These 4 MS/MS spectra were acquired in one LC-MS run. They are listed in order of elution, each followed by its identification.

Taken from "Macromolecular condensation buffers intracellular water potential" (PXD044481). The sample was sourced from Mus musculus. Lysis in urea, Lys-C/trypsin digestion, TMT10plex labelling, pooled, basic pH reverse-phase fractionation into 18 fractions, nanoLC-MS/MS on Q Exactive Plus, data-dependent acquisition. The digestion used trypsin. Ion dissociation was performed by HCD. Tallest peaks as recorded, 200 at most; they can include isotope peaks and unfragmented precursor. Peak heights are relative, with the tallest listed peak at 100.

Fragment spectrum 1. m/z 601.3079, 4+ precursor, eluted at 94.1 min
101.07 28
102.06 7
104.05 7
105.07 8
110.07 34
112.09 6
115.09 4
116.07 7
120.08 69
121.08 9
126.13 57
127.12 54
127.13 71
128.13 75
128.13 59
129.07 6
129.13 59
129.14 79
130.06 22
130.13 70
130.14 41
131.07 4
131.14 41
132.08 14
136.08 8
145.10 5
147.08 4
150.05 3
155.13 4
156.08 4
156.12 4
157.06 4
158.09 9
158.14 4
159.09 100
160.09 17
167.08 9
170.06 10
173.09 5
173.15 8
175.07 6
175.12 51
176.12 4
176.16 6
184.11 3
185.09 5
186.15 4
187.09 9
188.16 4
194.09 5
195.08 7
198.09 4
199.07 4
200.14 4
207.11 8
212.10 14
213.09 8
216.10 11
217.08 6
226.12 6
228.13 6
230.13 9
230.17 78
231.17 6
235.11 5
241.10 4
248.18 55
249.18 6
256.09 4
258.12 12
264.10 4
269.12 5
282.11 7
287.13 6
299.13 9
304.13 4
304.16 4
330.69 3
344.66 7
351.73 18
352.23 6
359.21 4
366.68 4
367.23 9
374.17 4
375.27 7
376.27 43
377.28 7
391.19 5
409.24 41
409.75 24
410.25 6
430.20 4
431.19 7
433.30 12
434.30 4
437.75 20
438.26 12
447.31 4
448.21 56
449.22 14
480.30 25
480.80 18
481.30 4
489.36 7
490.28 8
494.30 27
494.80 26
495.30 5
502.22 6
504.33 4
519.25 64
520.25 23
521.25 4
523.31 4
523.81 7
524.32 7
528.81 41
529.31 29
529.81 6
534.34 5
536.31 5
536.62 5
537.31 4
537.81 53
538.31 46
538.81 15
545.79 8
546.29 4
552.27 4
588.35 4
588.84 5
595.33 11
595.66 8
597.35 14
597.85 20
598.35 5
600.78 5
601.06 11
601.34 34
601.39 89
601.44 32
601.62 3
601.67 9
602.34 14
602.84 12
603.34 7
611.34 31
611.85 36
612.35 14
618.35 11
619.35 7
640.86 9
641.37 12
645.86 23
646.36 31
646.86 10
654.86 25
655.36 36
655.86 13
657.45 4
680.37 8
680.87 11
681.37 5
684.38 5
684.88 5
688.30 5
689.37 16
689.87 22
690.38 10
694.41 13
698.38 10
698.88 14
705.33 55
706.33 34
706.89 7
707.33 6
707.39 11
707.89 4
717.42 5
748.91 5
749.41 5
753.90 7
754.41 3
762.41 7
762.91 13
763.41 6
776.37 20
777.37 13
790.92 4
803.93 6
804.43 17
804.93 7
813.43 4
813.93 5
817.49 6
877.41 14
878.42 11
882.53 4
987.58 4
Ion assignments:
| m/z | ion |
|---|---|
| 175.12 | y1+ |
| 304.16 | y2+ |
| 391.19 | y3+ |
| 448.21 | y4+ |
| 519.25 | y5+ |
| 705.33 | y6+ |
| 776.37 | y7+ |
| 877.41 | y8+ |
| 351.73 | b2++ |
| 409.24 | b3++ |
| 437.75 | b4++ |
| 987.58 | b5+ |
| 494.30 | b5++ |
| 537.81 | b6++ |
| 611.34 | b7++ |
| 654.86 | b8++ |
| 698.38 | b9++ |
| 762.41 | b10++ |
| 158.09 | y1-NH3+ |
| 287.13 | y2-NH3+ |
| 374.17 | y3-NH3+ |
| 430.20 | y4-H2O+ |
| 431.19 | y4-NH3+ |
| 216.10 | y4-NH3++ |
| 502.22 | y5-NH3+ |
| 688.30 | y6-NH3+ |
| 344.66 | y6-NH3++ |
| 528.81 | b6-H2O++ |
| 645.86 | b8-H2O++ |
| 689.37 | b9-H2O++ |
| 803.93 | b11-H2O++ |
| 129.07 | int. AG |
| 145.10 | int. TA-CO |
| 147.08 | int. SS-CO |
| 157.06 | int. SS-H2O |
| 173.09 | int. TA |
| 175.07 | int. SS |
| 199.07 | int. SE-H2O |
| 207.11 | int. SF-CO |
| 217.08 | int. SE |
| 230.13 | int. AW-CO |
| 235.11 | int. SF |
| 258.12 | int. AW |
| 101.07 | Imm-Q |
| 102.06 | Imm-E |
| 112.09 | Imm-R-NH3 |
| 120.08 | Imm-F |
| 159.09 | Imm-W |
| 230.17 | tag ion |
| 126.13 | reporter ion |
| 127.12 | reporter ion |
| 127.13 | reporter ion |
| 128.13 | reporter ion |
| 128.13 | reporter ion |
| 129.13 | reporter ion |
| 129.14 | reporter ion |
| 130.13 | reporter ion |
| 130.14 | reporter ion |
| 131.14 | reporter ion |
| 121.08 | Imm-F 13C |
| 160.09 | Imm-W 13C |
| 176.12 | y1+ 13C |
| 231.17 | tag ion 13C |
| 352.23 | b2++ 13C |
| 409.75 | b3++ 13C |
| 410.25 | b3++ 13C2 |
| 438.26 | b4++ 13C |
| 449.22 | y4+ 13C |
| 494.80 | b5++ 13C |
| 495.30 | b5++ 13C2 |
| 520.25 | y5+ 13C |
| 521.25 | y5+ 13C2 |
| 529.31 | b6-H2O++ 13C |
| 529.81 | b6-H2O++ 13C2 |
| 538.31 | b6++ 13C |
| 538.81 | b6++ 13C2 |
| 611.85 | b7++ 13C |
| 612.35 | b7++ 13C2 |
| 646.36 | b8-H2O++ 13C |
| 646.86 | b8-H2O++ 13C2 |
| 655.36 | b8++ 13C |
| 655.86 | b8++ 13C2 |
| 689.87 | b9-H2O++ 13C |
| 690.38 | b9-H2O++ 13C2 |
| 698.88 | b9++ 13C |
| 706.33 | y6+ 13C |
| 707.33 | y6+ 13C2 |
| 762.91 | b10++ 13C |
| 763.41 | b10++ 13C2 |
| 777.37 | y7+ 13C |
| 804.43 | b11-H2O++ 13C |
| 804.93 | b11-H2O++ 13C2 |
| 878.42 | y8+ 13C |
Best hit: [TMT6plex]-K[TMT6plex]DDGISFSSQTAWAGSER as its M+2 isotope, probability 90%; alternatively [TMT6plex]-K[TMT6plex]DDGISFSSQ[Deamidated]TAWAGSER as its M+1 isotope, probability 10%
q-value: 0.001; Order not fixed by the main ion series: K1-D2

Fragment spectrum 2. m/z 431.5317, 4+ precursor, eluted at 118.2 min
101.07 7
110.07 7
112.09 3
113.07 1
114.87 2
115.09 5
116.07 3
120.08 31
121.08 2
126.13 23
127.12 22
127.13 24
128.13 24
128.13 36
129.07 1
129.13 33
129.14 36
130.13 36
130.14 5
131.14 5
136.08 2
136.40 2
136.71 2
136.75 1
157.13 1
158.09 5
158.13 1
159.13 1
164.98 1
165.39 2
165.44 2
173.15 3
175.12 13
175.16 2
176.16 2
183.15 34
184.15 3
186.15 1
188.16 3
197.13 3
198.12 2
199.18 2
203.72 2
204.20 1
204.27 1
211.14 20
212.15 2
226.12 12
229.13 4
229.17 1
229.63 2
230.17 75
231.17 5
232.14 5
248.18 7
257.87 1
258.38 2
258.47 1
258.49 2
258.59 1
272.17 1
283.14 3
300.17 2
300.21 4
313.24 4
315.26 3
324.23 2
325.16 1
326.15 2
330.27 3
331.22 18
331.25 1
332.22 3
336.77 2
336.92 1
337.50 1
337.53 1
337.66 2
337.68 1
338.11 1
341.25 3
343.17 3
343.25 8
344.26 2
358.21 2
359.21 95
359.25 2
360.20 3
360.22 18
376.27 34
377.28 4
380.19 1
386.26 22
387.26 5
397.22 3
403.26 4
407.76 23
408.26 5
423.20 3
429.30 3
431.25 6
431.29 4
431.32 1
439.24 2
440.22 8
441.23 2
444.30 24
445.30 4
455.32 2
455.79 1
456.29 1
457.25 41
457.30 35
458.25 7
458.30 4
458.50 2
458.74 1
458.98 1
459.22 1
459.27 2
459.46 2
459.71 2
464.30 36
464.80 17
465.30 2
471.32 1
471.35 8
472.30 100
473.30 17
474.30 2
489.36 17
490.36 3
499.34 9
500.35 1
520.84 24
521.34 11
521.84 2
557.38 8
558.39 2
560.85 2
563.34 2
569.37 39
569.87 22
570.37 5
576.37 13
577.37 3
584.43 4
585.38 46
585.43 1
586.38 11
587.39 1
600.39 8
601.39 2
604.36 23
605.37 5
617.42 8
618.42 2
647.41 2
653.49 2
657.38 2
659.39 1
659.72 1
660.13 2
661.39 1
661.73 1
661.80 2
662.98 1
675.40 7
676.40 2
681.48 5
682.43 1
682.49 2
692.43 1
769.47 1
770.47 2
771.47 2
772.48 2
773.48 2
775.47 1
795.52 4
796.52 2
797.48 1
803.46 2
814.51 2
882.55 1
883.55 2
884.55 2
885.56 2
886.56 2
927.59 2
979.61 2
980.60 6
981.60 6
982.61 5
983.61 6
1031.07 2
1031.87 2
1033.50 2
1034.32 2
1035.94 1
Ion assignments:
| m/z | ion |
|---|---|
| 175.12 | y1+ |
| 232.14 | y2+ |
| 360.20 | y3+ |
| 457.25 | y4+ |
| 229.13 | y4++ |
| 814.51 | y5+ |
| 407.76 | y5++ |
| 272.17 | y5+++ |
| 927.59 | y6+ |
| 464.30 | y6++ |
| 520.84 | y7++ |
| 569.37 | y8++ |
| 359.21 | b1+ |
| 472.30 | b2+ |
| 585.38 | b3+ |
| 682.43 | b4+ |
| 795.52 | b5+ |
| 158.09 | y1-NH3+ |
| 343.17 | y3-NH3+ |
| 439.24 | y4-H2O+ |
| 440.22 | y4-NH3+ |
| 797.48 | y5-NH3+ |
| 455.79 | y6-NH3++ |
| 560.85 | y8-NH3++ |
| 331.22 | a1+ |
| 444.30 | a2+ |
| 557.38 | a3+ |
| 183.15 | int. LP-CO |
| 198.12 | int. PQ-CO |
| 211.14 | int. LP |
| 226.12 | int. PQ |
| 283.14 | int. PQG |
| 324.23 | int. LLP |
| 455.32 | int. K[TMT6plex]P |
| 471.35 | int. IK[TMT6plex] |
| 584.43 | int. LIK[TMT6plex] |
| 681.48 | int. PLIK[TMT6plex] |
| 101.07 | Imm-Q |
| 112.09 | Imm-R-NH3 |
| 230.17 | tag ion |
| 126.13 | reporter ion |
| 127.12 | reporter ion |
| 127.13 | reporter ion |
| 128.13 | reporter ion |
| 128.13 | reporter ion |
| 129.13 | reporter ion |
| 129.14 | reporter ion |
| 130.13 | reporter ion |
| 130.14 | reporter ion |
| 131.14 | reporter ion |
| 184.15 | int. LP-CO 13C |
| 212.15 | int. LP 13C |
| 229.63 | y4++ 13C |
| 231.17 | tag ion 13C |
| 332.22 | a1+ 13C |
| 360.22 | b1+ 13C |
| 408.26 | y5++ 13C |
| 441.23 | y4-NH3+ 13C |
| 445.30 | a2+ 13C |
| 456.29 | y6-NH3++ 13C |
| 458.25 | y4+ 13C |
| 464.80 | y6++ 13C |
| 465.30 | y6++ 13C2 |
| 473.30 | b2+ 13C |
| 474.30 | b2+ 13C2 |
| 521.34 | y7++ 13C |
| 521.84 | y7++ 13C2 |
| 558.39 | a3+ 13C |
| 569.87 | y8++ 13C |
| 570.37 | y8++ 13C2 |
| 586.38 | b3+ 13C |
| 587.39 | b3+ 13C2 |
| 682.49 | int. PLIK[TMT6plex] 13C |
| 796.52 | b5+ 13C |
Best hit: [TMT6plex]-ELLPLIK[TMT6plex]PQGR as its M+1 isotope, probability 99%
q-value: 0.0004; Order not fixed by the main ion series: none

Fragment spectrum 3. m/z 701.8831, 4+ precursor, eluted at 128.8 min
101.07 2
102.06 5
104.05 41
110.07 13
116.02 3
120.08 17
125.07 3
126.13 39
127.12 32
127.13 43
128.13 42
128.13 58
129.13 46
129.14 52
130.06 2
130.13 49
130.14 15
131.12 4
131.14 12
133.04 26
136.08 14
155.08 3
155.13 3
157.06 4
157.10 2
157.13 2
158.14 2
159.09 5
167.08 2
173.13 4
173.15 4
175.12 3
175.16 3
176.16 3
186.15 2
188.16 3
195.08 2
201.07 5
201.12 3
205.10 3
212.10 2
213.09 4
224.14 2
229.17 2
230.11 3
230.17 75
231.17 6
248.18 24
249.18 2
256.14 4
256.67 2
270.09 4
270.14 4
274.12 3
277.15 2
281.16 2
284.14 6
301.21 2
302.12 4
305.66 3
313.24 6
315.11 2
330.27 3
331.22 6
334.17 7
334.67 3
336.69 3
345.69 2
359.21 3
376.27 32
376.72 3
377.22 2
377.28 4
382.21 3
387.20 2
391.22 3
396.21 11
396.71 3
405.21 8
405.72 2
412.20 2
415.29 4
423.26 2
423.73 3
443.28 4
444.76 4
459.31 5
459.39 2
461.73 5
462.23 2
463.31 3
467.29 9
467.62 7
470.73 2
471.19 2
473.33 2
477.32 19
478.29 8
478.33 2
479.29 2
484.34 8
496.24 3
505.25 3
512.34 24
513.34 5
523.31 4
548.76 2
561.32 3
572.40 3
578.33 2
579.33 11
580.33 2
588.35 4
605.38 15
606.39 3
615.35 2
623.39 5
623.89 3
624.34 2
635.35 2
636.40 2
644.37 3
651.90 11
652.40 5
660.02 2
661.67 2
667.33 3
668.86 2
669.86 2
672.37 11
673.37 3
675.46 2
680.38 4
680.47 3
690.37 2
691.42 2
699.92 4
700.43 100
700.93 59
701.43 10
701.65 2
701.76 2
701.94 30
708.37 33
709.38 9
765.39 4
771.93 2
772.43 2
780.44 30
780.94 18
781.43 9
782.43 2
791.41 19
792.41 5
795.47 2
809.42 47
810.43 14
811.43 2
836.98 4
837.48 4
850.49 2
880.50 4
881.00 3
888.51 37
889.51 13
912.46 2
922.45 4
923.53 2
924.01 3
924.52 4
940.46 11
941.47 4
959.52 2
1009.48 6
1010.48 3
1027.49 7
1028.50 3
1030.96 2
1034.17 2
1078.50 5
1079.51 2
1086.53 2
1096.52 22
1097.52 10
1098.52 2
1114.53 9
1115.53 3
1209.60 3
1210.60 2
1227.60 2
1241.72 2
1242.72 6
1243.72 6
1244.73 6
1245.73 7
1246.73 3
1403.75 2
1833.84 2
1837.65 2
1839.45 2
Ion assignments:
| m/z | ion |
|---|---|
| 376.27 | y1+ |
| 477.32 | y2+ |
| 605.38 | y3+ |
| 888.51 | y5+ |
| 444.76 | y5++ |
| 623.39 | y6++ |
| 651.90 | y7++ |
| 331.22 | b1+ |
| 478.29 | b2+ |
| 579.33 | b3+ |
| 708.37 | b4+ |
| 809.42 | b5+ |
| 940.46 | b6+ |
| 1027.49 | b7+ |
| 1114.53 | b8+ |
| 459.31 | y2-H2O+ |
| 588.35 | y3-NH3+ |
| 561.32 | b3-H2O+ |
| 690.37 | b4-H2O+ |
| 791.41 | b5-H2O+ |
| 922.45 | b6-H2O+ |
| 1009.48 | b7-H2O+ |
| 1096.52 | b8-H2O+ |
| 1209.60 | b9-H2O+ |
| 680.38 | a4+ |
| 912.46 | a6+ |
| 1086.53 | a8+ |
| 173.13 | int. SL-CO |
| 201.12 | int. SL |
| 212.10 | int. QT-H2O |
| 230.11 | int. QT |
| 256.14 | int. PW-CO |
| 274.12 | int. LC[Carbamidomethyl] |
| 284.14 | int. PW |
| 412.20 | int. PWQ |
| 415.29 | int. GK[TMT6plex] |
| 512.34 | int. GK[TMT6plex]P |
| 101.07 | Imm-Q |
| 102.06 | Imm-E |
| 104.05 | Imm-M |
| 120.08 | Imm-F |
| 133.04 | Imm-C(cam) |
| 159.09 | Imm-W |
| 230.17 | tag ion |
| 126.13 | reporter ion |
| 127.12 | reporter ion |
| 127.13 | reporter ion |
| 128.13 | reporter ion |
| 128.13 | reporter ion |
| 129.13 | reporter ion |
| 129.14 | reporter ion |
| 130.13 | reporter ion |
| 130.14 | reporter ion |
| 131.14 | reporter ion |
| 231.17 | tag ion 13C |
| 377.28 | y1+ 13C |
| 478.33 | y2+ 13C |
| 479.29 | b2+ 13C |
| 513.34 | int. GK[TMT6plex]P 13C |
| 580.33 | b3+ 13C |
| 606.39 | y3+ 13C |
| 623.89 | y6++ 13C |
| 652.40 | y7++ 13C |
| 709.38 | b4+ 13C |
| 792.41 | b5-H2O+ 13C |
| 810.43 | b5+ 13C |
| 811.43 | b5+ 13C2 |
| 889.51 | y5+ 13C |
| 941.47 | b6+ 13C |
| 1010.48 | b7-H2O+ 13C |
| 1028.50 | b7+ 13C |
| 1097.52 | b8-H2O+ 13C |
| 1098.52 | b8-H2O+ 13C2 |
| 1115.53 | b8+ 13C |
| 1210.60 | b9-H2O+ 13C |
Best hit: [TMT6plex]-TFTETMSSLC[Carbamidomethyl]P[Oxidation]GK[TMT6plex]PWQTK[TMT6plex] as its M+2 isotope, probability 90%
Order not fixed by the main ion series: L9-P11, P14-W15

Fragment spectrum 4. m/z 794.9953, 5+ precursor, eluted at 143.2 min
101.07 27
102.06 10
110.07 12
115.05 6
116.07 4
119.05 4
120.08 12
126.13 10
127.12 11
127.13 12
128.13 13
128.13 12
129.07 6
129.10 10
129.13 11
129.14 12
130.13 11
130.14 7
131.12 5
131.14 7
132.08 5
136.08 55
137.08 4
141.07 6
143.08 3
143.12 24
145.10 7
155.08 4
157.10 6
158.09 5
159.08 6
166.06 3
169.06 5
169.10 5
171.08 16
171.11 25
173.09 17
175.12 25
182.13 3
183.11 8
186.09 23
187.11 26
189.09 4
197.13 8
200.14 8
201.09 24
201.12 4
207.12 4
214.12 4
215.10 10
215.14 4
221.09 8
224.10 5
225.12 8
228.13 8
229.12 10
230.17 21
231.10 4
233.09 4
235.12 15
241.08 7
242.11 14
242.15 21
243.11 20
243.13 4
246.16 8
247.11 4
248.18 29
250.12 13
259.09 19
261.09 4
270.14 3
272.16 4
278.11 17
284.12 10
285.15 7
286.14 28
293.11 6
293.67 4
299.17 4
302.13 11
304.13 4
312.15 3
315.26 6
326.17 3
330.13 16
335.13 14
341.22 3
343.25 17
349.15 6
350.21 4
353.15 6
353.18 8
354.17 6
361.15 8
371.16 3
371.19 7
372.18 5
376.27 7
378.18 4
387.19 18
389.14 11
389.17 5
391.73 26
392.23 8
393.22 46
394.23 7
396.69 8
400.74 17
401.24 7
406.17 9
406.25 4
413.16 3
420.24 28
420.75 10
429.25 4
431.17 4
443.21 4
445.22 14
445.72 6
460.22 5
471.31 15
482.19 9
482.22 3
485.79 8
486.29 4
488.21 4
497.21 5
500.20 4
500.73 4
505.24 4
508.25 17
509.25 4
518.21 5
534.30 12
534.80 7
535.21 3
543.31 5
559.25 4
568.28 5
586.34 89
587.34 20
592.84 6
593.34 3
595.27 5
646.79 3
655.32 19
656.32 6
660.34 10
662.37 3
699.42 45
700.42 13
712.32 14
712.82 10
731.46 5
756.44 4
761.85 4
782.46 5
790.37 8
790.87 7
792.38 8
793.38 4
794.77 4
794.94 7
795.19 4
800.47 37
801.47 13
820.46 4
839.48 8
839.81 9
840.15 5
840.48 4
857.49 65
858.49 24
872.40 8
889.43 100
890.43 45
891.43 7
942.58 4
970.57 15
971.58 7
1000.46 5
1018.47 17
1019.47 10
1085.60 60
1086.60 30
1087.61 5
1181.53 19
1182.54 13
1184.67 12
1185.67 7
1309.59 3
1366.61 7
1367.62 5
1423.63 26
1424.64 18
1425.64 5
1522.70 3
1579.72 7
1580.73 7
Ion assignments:
| m/z | ion |
|---|---|
| 175.12 | y1+ |
| 246.16 | y2+ |
| 393.22 | y3+ |
| 508.25 | y4+ |
| 655.32 | y5+ |
| 792.38 | y6+ |
| 396.69 | y6++ |
| 889.43 | y7+ |
| 445.22 | y7++ |
| 1018.47 | y8+ |
| 1181.53 | y9+ |
| 1309.59 | y10+ |
| 1366.61 | y11+ |
| 1423.63 | y12+ |
| 712.32 | y12++ |
| 1522.70 | y13+ |
| 761.85 | y13++ |
| 1579.72 | y14+ |
| 790.37 | y14++ |
| 1000.46 | y27+++ |
| 343.25 | b1+ |
| 471.31 | b2+ |
| 586.34 | b3+ |
| 699.42 | b4+ |
| 800.47 | b5+ |
| 857.49 | b6+ |
| 970.57 | b7+ |
| 1085.60 | b8+ |
| 1184.67 | b9+ |
| 158.09 | y1-NH3+ |
| 872.40 | y7-NH3+ |
| 500.73 | y8-H2O++ |
| 646.79 | y10-NH3++ |
| 782.46 | b5-H2O+ |
| 839.48 | b6-H2O+ |
| 315.26 | a1+ |
| 942.58 | a7+ |
| 115.05 | int. GG |
| 129.10 | int. GV-CO |
| 141.07 | int. TG-H2O |
| 143.12 | int. GL-CO |
| 145.10 | int. TA-CO |
| 155.08 | int. TA-H2O |
| 157.10 | int. GV |
| 159.08 | int. TG |
| 169.10 | int. VS-H2O |
| 171.08 | int. ST-H2O |
| 171.11 | int. GL |
| 173.09 | int. TA |
| 186.09 | int. AN |
| 187.11 | int. VS |
| 189.09 | int. ST |
| 197.13 | int. LT-H2O |
| 200.14 | int. QV-CO |
| 201.09 | int. AE |
| 201.12 | int. DL-CO |
| 207.12 | int. PH-CO |
| 214.12 | int. GVG |
| 215.10 | int. DV |
| 215.14 | int. LT |
| 221.09 | int. YG |
| 225.12 | int. EL-H2O |
| 228.13 | int. QV |
| 229.12 | int. DL |
| 231.10 | int. EE-CO |
| 235.12 | int. PH |
| 241.08 | int. EE-H2O |
| 242.15 | int. LQ |
| 243.11 | int. GGQ |
| 243.13 | int. EL |
| 250.12 | int. NY-CO |
| 259.09 | int. EE |
| 272.16 | int. LTG |
| 278.11 | int. NY |
| 284.12 | int. DVS-H2O |
| 285.15 | int. VAN |
| 286.14 | int. GLD |
| 293.11 | int. YE |
| 299.17 | int. QVA |
| 302.13 | int. DVS |
| 330.13 | int. AEE |
| 335.13 | int. NYG |
| 341.22 | int. LQV |
| 349.15 | int. ANY |
| 353.18 | int. ELQ-H2O |
| 354.17 | int. EEL-H2O |
| 371.19 | int. ELQ |
| 372.18 | int. EEL |
| 387.19 | int. DLTG |
| 389.17 | int. STAE |
| 406.17 | int. ANYG |
| 431.17 | int. TAEE |
| 443.21 | int. AEEL |
| 497.21 | int. PHFD |
| 101.07 | Imm-Q |
| 102.06 | Imm-E |
| 110.07 | Imm-H |
| 120.08 | Imm-F |
| 136.08 | Imm-Y |
| 230.17 | tag ion |
| 126.13 | reporter ion |
| 127.12 | reporter ion |
| 127.13 | reporter ion |
| 128.13 | reporter ion |
| 128.13 | reporter ion |
| 129.13 | reporter ion |
| 129.14 | reporter ion |
| 130.13 | reporter ion |
| 130.14 | reporter ion |
| 131.14 | reporter ion |
| 137.08 | Imm-Y 13C |
| 394.23 | y3+ 13C |
| 445.72 | y7++ 13C |
| 509.25 | y4+ 13C |
| 587.34 | b3+ 13C |
| 656.32 | y5+ 13C |
| 700.42 | b4+ 13C |
| 712.82 | y12++ 13C |
| 790.87 | y14++ 13C |
| 793.38 | y6+ 13C |
| 801.47 | b5+ 13C |
| 840.48 | b6-H2O+ 13C |
| 858.49 | b6+ 13C |
| 890.43 | y7+ 13C |
| 891.43 | y7+ 13C2 |
| 971.58 | b7+ 13C |
| 1019.47 | y8+ 13C |
| 1086.60 | b8+ 13C |
| 1087.61 | b8+ 13C2 |
| 1182.54 | y9+ 13C |
| 1185.67 | b9+ 13C |
| 1367.62 | y11+ 13C |
| 1424.64 | y12+ 13C |
| 1425.64 | y12+ 13C2 |
| 1580.73 | y14+ 13C |
Best hit: [TMT6plex]-IQDLTGLDVSTAEELQVANYGVGGQYEPHFDFAR as its M+2 isotope, probability 95%
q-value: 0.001; Order not fixed by the main ion series: S10-Y20